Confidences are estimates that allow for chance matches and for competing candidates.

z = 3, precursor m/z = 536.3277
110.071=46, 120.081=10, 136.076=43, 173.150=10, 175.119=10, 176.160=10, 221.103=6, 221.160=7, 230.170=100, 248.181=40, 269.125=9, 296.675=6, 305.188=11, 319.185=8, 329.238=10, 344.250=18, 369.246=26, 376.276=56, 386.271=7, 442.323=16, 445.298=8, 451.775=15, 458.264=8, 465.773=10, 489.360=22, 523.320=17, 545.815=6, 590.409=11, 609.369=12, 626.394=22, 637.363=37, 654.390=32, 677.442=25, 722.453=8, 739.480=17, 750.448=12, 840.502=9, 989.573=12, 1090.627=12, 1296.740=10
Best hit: (tmt)-RPGNIYSTLK(tmt) - very high
Formula: C67[13C]8H125N17[15N]2O19 | Theoretical neutral mass: 1605.9608 Da | Mass error: +0.3 ppm | Bonds covered: 7 of 9 | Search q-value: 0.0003 | Source protein: Raftlin (RFTN1, Q14699) | Organism: Homo sapiens | Neutral mass: 1605.961 Da | Order not shown by the fragments: P2-N4
Labelled peaks:
- imm Y, 136.08
- cleaved tag, 230.17
- internal PGN, 269.13
- b4-NH3++, 319.19
- y1+, 376.28
- b1+, 386.27
- b6++, 465.77
- y2+, 489.36
- b3-NH3+, 523.32
- y3+, 590.41
- a4+, 626.39
- b4-NH3+, 637.36
- b4+, 654.39
- y4+, 677.44
- b5-NH3+, 750.45
- y5+, 840.50

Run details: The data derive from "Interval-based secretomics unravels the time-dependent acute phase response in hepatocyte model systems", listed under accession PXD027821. The sample was obtained from Homo sapiens. Recorded for this sample: material: secretome (cell culture supernatant). Proteins were proteolysed with trypsin. Acquisition instrument: Q Exactive.